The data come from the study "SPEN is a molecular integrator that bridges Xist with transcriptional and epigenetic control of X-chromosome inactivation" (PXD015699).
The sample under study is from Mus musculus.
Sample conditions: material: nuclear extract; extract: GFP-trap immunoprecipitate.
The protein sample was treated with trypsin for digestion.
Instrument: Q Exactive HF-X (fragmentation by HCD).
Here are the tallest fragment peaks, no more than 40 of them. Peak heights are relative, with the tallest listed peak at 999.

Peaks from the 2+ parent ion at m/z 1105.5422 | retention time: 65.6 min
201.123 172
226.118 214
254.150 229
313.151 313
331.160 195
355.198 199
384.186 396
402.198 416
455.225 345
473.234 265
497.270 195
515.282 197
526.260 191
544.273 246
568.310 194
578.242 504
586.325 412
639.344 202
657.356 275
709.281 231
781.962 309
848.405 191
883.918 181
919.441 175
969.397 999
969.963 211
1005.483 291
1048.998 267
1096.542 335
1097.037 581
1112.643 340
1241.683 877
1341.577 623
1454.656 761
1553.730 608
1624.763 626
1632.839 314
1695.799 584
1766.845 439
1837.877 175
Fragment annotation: -
Rank 1: no confident match
Observed mass: 2209.070 Da